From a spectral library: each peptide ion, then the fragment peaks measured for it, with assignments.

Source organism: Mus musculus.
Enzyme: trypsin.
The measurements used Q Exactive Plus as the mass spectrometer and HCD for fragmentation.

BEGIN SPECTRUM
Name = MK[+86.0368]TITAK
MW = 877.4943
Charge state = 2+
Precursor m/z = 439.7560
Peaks
- 104.053:0.76 (immonium M)
- 104.061:0.02
- 110.072:0.09
- 117.037:0.02
- 120.081:0.08
- 127.087:0.02
- 129.091:0.02
- 129.103:0.61 (y_1-H2O+)
- 130.087:0.38 (y_1-NH3+)
- 136.076:0.06
- 145.098:0.05 (TA-CO internal)
- 147.113:0.61 (y_1+)
- 149.075:0.04
- 152.107:0.29
- 155.082:0.02 (TA-H2O internal)
- 155.118:0.02
- 156.102:0.03
- 158.093:0.03
- 168.103:0.02
- 169.134:0.02
- 170.118:1.00
- 173.093:0.06 (TA internal)
- 173.478:0.05
- 175.119:0.14
- 187.125:0.02
- 187.145:0.51 (TI-CO internal)
- 197.129:0.05 (TI-H2O internal)
- 200.140:0.09 (y_2-H2O+)
- 201.124:0.03 (y_2-NH3+)
- 215.121:0.05
- 215.140:0.26 (TI internal)
- 217.134:0.02
- 218.151:0.42 (y_2+)
- 225.160:0.03
- 233.167:0.03
- 243.135:0.03
- 255.145:0.06
- 266.153:0.02
- 268.166:0.03 (ITA-H2O internal)
- 270.183:0.04
- 272.163:0.04
- 275.172:0.04
- 280.166:0.04
- 286.178:0.02 (ITA internal)
- 288.194:0.05 (K[+86.0368]T-CO internal)
- 290.149:0.03
- 298.177:0.28 (K[+86.0368]T-H2O internal)
- 301.188:0.06 (y_3-H2O+)
- 316.187:0.29 (K[+86.0368]T internal)
- 318.184:0.10 (a_2+)
- 319.154:0.03
- 319.198:0.74 (y_3+)
- 326.172:0.04
- 328.170:0.05 (b_2-H2O+)
- 329.155:0.06 (b_2-NH3+)
- 341.221:0.02
- 343.198:0.02
- 344.181:0.02
- 346.181:0.22 (b_2+)
- 351.202:0.02
- 369.215:0.11
- 374.237:0.04 (y_6++)
- 379.204:0.02
- 383.266:0.02
- 385.246:0.03
- 387.226:0.06 (TITA internal)
- 393.252:0.02
- 403.205:0.02
- 411.205:0.03
- 411.263:0.12 (K[+86.0368]TI-H2O internal)
- 414.271:0.04 (y_4-H2O+)
- 415.185:0.02
- 425.189:0.02
- 429.219:0.14 (b_3-H2O+)
- 429.274:0.06 (K[+86.0368]TI internal)
- 430.749:0.02 (precursor-H2O++)
- 432.282:0.17 (y_4+)
- 447.229:0.17 (b_3+)
- 488.288:0.02
- 494.301:0.03
- 512.311:0.06
- 514.314:0.02
- 515.319:0.08 (y_5-H2O+)
- 519.217:0.03
- 530.321:0.04 (K[+86.0368]TIT internal)
- 533.332:0.62 (y_5+)
- 542.299:0.02 (b_4-H2O+)
- 543.317:0.03
- 565.335:0.02
- 583.352:0.03
- 618.292:0.04
- 660.345:0.02
- 702.066:0.02
- 711.445:0.03
- 729.457:0.10 (y_6-H2O+)
- 730.450:0.03
- 737.394:0.02
- 747.464:0.30 (y_6+)
- 757.446:0.03
- 765.359:0.02
END SPECTRUM
Estimated confidence: 90%

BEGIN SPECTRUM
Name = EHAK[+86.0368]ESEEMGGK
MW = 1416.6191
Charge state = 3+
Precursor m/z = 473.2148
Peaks
- 102.055:0.09 (a_1+)
- 104.053:0.04 (immonium M)
- 110.072:1.00 (immonium H)
- 129.103:0.22 (y_1-H2O+)
- 130.050:0.04
- 130.087:0.08 (y_1-NH3+)
- 136.087:0.04
- 138.067:0.05
- 147.113:0.12 (y_1+)
- 152.107:0.19
- 153.066:0.02
- 156.102:0.04
- 158.093:0.02
- 164.082:0.05
- 166.062:0.03
- 167.082:0.03
- 170.118:0.16
- 171.077:0.04
- 173.093:0.03
- 173.474:0.03
- 175.120:0.12
- 181.109:0.38
- 186.124:0.04 (y_2-H2O+)
- 187.145:0.05
- 189.088:0.03
- 195.077:0.03
- 199.072:0.05
- 204.135:0.15 (y_2+)
- 209.104:0.59
- 213.088:0.04
- 217.083:0.05
- 221.104:0.05
- 233.096:0.02
- 241.084:0.02
- 244.636:0.02
- 248.115:0.03
- 249.098:0.13 (b_2-H2O+)
- 253.641:0.02
- 259.094:0.02
- 261.156:0.31 (y_3+)
- 267.110:0.17 (b_2+)
- 267.640:0.02 (b_4-H2O++)
- 268.168:0.02
- 278.125:0.02
- 296.137:0.03
- 298.179:0.02
- 320.135:0.10 (b_3-H2O+)
- 323.156:0.03
- 328.115:0.02 (ESE-H2O internal)
- 337.163:0.07
- 338.146:0.15 (b_3+)
- 343.667:0.02
- 346.126:0.03 (ESE internal)
- 348.662:0.02
- 355.170:0.06
- 357.667:0.02
- 372.226:0.04
- 389.253:0.02
- 392.197:0.18 (y_4+)
- 399.213:0.03
- 431.749:0.09
- 440.755:0.28
- 455.262:0.03
- 463.752:0.04
- 503.228:0.09 (y_5-H2O+)
- 504.240:0.02
- 506.274:0.03
- 516.259:0.05
- 521.240:0.13 (y_5+)
- 524.285:0.02 (a_4+)
- 534.270:0.10 (b_4-H2O+)
- 552.280:0.07 (b_4+)
- 564.321:0.02
- 573.290:0.02
- 585.378:0.06
- 589.327:0.02
- 601.343:0.02
- 614.267:0.03
- 632.277:0.06 (y_6-H2O+)
- 650.277:0.06 (y_6+)
- 651.289:0.02
- 654.399:0.03
- 663.315:0.03 (b_5-H2O+)
- 672.407:0.58
- 681.322:0.04 (b_5+)
- 704.327:0.04
- 716.422:0.02
- 718.398:0.02
- 719.296:0.02
- 725.432:0.03
- 726.426:0.03
- 732.334:0.03
- 736.405:0.25
- 737.432:0.09
- 738.418:0.02
- 743.444:0.56
- 750.347:0.03 (b_6-H2O+)
- 768.354:0.02 (b_6+)
- 789.438:0.02
- 807.441:0.20
END SPECTRUM
Estimated confidence: 90%

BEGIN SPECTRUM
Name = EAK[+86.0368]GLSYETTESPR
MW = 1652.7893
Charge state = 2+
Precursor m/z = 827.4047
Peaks
- 110.071:0.01
- 112.087:0.02 (immonium R-NH3)
- 118.829:0.03
- 118.941:0.01
- 129.102:0.02
- 136.076:0.04 (immonium Y)
- 137.729:0.03
- 143.117:0.02
- 152.107:0.14
- 155.081:0.03
- 167.082:0.01 (SP-H2O internal)
- 169.133:0.02
- 170.118:0.86
- 170.131:0.01
- 173.092:0.07 (a_2+)
- 173.488:0.02
- 175.119:0.06 (y_1+)
- 183.077:0.04 (b_2-H2O+)
- 185.092:0.02 (SP internal)
- 187.145:0.33
- 200.104:0.02
- 201.089:0.02 (b_2+)
- 212.140:0.02
- 215.139:0.03
- 223.107:0.01 (SY-CO internal)
- 243.134:0.04
- 244.168:0.02
- 251.104:0.02 (SY internal)
- 254.151:0.03
- 255.146:0.11 (y_2-NH3+)
- 258.107:0.01
- 258.146:0.04 (GLS internal)
- 269.150:0.02
- 272.166:0.18
- 286.177:0.03 (AK[+86.0368] internal)
- 289.188:0.02
- 300.119:0.02
- 300.154:0.06
- 302.165:0.01
- 314.173:0.02
- 326.173:0.05
- 340.940:0.01
- 342.177:0.05 (y_3-NH3+)
- 343.199:0.05 (AK[+86.0368]G internal)
- 357.250:0.02
- 359.205:0.23 (y_3+)
- 362.135:0.02 (SYE-H2O internal)
- 367.234:0.02
- 369.215:0.04
- 371.194:0.11
- 379.197:0.07
- 380.145:0.02 (SYE internal)
- 385.246:0.11 (K[+86.0368]GL internal)
- 397.209:0.38 (b_3-H2O+)
- 400.232:0.01
- 415.220:0.31 (b_3+)
- 436.224:0.04
- 454.229:0.28 (b_4-H2O+)
- 456.285:0.02 (AK[+86.0368]GL internal)
- 463.183:0.02
- 472.246:0.04 (b_4+)
- 481.194:0.01 (SYET internal)
- 483.284:0.02
- 488.247:0.03 (y_4+)
- 539.319:0.02
- 540.313:0.02
- 567.321:0.02 (b_5-H2O+)
- 589.299:0.11 (y_5+)
- 636.332:0.02
- 646.315:0.01
- 654.345:0.02 (b_6-H2O+)
- 672.338:0.02 (y_6-H2O+)
- 673.324:0.02
- 690.343:0.28 (y_6+)
- 692.360:0.01
- 773.307:0.01
- 778.645:0.01
- 801.380:0.04 (y_7-H2O+)
- 806.294:0.01
- 819.386:0.26 (y_7+)
- 964.453:0.02
- 965.422:0.02 (y_8-NH3+)
- 982.451:0.38 (y_8+)
- 1025.459:0.02
- 1039.478:0.02
- 1051.466:0.06 (y_9-H2O+)
- 1069.484:1.00 (y_9+)
- 1069.687:0.02
- 1069.763:0.02
- 1164.554:0.03 (y_10-H2O+)
- 1182.566:0.24 (y_10+)
- 1194.595:0.01
- 1195.556:0.04
- 1204.563:0.02
- 1209.597:0.02
- 1221.565:0.06
- 1223.559:0.02
- 1239.589:0.83 (y_11+)
- 1240.260:0.02
- 1453.717:0.04 (y_12+)
END SPECTRUM
Estimated confidence: 90%

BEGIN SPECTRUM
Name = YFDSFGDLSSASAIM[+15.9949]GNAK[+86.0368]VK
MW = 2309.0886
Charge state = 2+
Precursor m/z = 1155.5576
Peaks
- 120.081:0.65 (immonium F)
- 129.102:0.07 (y_1-H2O+)
- 130.086:0.07 (y_1-NH3+)
- 136.076:1.00 (immonium Y)
- 136.088:0.04
- 147.113:0.13 (y_1+)
- 170.118:0.27
- 173.480:0.11
- 187.145:0.18
- 201.124:0.06 (LS internal)
- 203.067:0.13 (DS internal)
- 205.065:0.04 (M[+15.9949]G internal)
- 207.114:0.15 (SF-CO internal)
- 228.098:0.04
- 235.108:0.19 (SF internal)
- 238.123:0.06
- 246.181:0.16 (y_2+)
- 257.091:0.04
- 263.103:0.14 (FD internal)
- 272.162:0.04 (SAI internal)
- 283.145:0.83 (a_2+)
- 286.141:0.04 (GDL internal)
- 286.178:0.07 (AK[+86.0368] internal)
- 286.213:0.05 (K[+86.0368]V-CO internal)
- 304.129:0.07
- 311.140:0.39 (b_2+)
- 314.211:0.04 (K[+86.0368]V internal)
- 319.108:0.05 (M[+15.9949]GN internal)
- 320.125:0.28 (FGD internal)
- 326.148:0.07
- 332.125:0.37 (FDS-H2O internal)
- 350.137:0.20 (FDS internal)
- 351.136:0.04
- 351.208:0.05
- 353.151:0.04
- 380.160:0.05
- 385.191:0.12
- 385.246:0.04 (AK[+86.0368]V internal)
- 386.168:0.05
- 389.145:0.11
- 400.221:0.07 (NAK[+86.0368] internal)
- 404.184:0.05
- 407.158:0.24 (DSFG internal)
- 413.191:0.05
- 426.166:0.38 (b_3+)
- 451.201:0.07
- 457.240:0.10 (GNAK[+86.0368] internal)
- 460.315:0.39 (y_3+)
- 468.181:0.07
- 479.196:0.07
- 485.207:0.06 (a_4+)
- 495.182:0.15 (b_4-H2O+)
- 502.234:0.06
- 504.175:0.09
- 513.196:0.13 (b_4+)
- 520.246:0.07
- 522.178:0.12
- 523.258:0.06
- 528.215:0.13
- 531.351:0.28 (y_4+)
- 540.282:0.09
- 554.230:0.05
- 556.316:0.04
- 604.281:0.08
- 614.264:0.12
- 615.258:0.05
- 617.264:0.06
- 632.280:0.09
- 635.273:0.06
- 639.345:0.05
- 645.394:0.10 (y_5+)
- 651.253:0.06
- 661.299:0.06
- 669.263:0.06
- 671.302:0.07
- 702.417:0.39 (y_6+)
- 768.433:0.05
- 785.457:0.35 (y_7-CH4SO+)
- 819.354:0.06
- 832.323:0.06 (b_7+)
- 849.455:0.22 (y_7+)
- 898.548:0.14
- 962.533:0.12 (y_8+)
- 969.579:0.11 (y_9-CH4SO+)
- 1033.581:0.14 (y_9+)
- 1056.613:0.23 (y_10-CH4SO+)
- 1120.599:0.20 (y_10+)
- 1127.649:0.14 (y_11-CH4SO+)
- 1191.662:0.11 (y_11+)
- 1192.650:0.05
- 1214.672:0.21 (y_12-CH4SO+)
- 1278.691:0.14 (y_12+)
- 1279.677:0.10
- 1301.715:0.31 (y_13-CH4SO+)
- 1365.723:0.17 (y_13+)
- 1414.795:0.05 (y_14-CH4SO+)
- 1415.819:0.04
- 1478.804:0.05 (y_14+)
- 1587.848:0.06
- 1935.755:0.04
END SPECTRUM
Estimated confidence: 90%

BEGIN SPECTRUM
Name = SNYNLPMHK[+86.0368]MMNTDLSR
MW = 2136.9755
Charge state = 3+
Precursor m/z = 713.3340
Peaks
- 104.053:0.04 (immonium M)
- 110.072:0.34 (immonium H)
- 115.050:0.14
- 120.081:0.06
- 129.102:0.05
- 136.076:1.00 (immonium Y)
- 147.113:0.05
- 152.107:0.03
- 153.102:0.03
- 155.092:0.04
- 157.061:0.20
- 167.045:0.07
- 170.118:0.20
- 173.474:0.08
- 173.493:0.03
- 174.088:0.12 (a_2+)
- 175.120:0.14 (y_1+)
- 183.113:0.04
- 185.056:0.12 (b_2-NH3+)
- 187.108:0.07
- 187.144:0.06
- 200.140:0.10 (NL-CO internal)
- 201.106:0.05
- 202.083:0.64 (b_2+)
- 211.143:0.04 (LP internal)
- 228.133:0.04 (NL internal)
- 233.093:0.08
- 245.125:0.05 (y_2-NH3+)
- 249.161:0.45
- 250.120:0.08 (NY-CO internal)
- 261.086:0.06
- 262.153:0.05 (y_2+)
- 269.107:0.07 (MH internal)
- 277.156:0.11
- 278.114:0.27 (NY internal)
- 320.124:0.11
- 348.120:0.07 (b_3-NH3+)
- 352.199:0.11 (HK[+86.0368] internal)
- 365.147:0.08 (b_3+)
- 366.160:0.15 (PMH internal)
- 375.236:0.32 (y_3+)
- 383.187:0.04
- 389.236:0.04
- 392.183:0.19
- 416.218:0.05
- 417.141:0.12
- 462.163:0.12 (b_4-NH3+)
- 465.229:0.04
- 479.188:0.03 (b_4+)
- 483.241:0.05 (MHK[+86.0368] internal)
- 490.264:0.08 (y_4+)
- 511.237:0.08
- 520.277:0.05
- 530.224:0.04
- 547.255:0.06
- 552.297:0.06
- 560.257:0.04
- 575.252:0.05 (b_5-NH3+)
- 580.293:0.12 (PMHK[+86.0368] internal)
- 591.309:0.14 (y_5+)
- 634.324:0.09
- 650.813:0.06 (y_10-H2O++)
- 651.308:0.06 (y_10-NH3++)
- 659.818:0.45 (y_10++)
- 688.329:0.05 (y_6-NH3+)
- 705.355:0.25 (y_6+)
- 711.330:0.05 (PMHK[+86.0368]M internal)
- 725.341:0.08 (y_11++)
- 730.333:0.07
- 756.356:0.04
- 761.357:0.04
- 764.857:0.07 (y_12-H2O++)
- 773.864:0.45 (y_12++)
- 818.392:0.04 (y_7-H2O+)
- 819.378:0.05
- 821.904:0.04
- 830.402:0.14 (y_13++)
- 835.404:0.04
- 836.396:0.37 (y_7+)
- 848.460:0.07
- 870.414:0.04
- 878.912:0.04 (y_14-NH3++)
- 888.443:0.04
- 935.493:0.25
- 936.479:0.07
- 950.413:0.05 (y_8-NH3+)
- 967.437:0.65 (y_8+)
- 968.962:0.06 (y_15++)
- 1032.469:0.04
- 1034.557:0.10
- 1099.513:0.05
- 1149.582:0.27
- 1163.570:0.05
- 1181.569:0.53 (y_9+)
- 1318.624:0.18 (y_10+)
- 1449.668:0.06 (y_11+)
- 1450.652:0.04
- 1546.716:0.10 (y_12+)
- 1548.700:0.04
- 1934.498:0.04
END SPECTRUM
Estimated confidence: 90%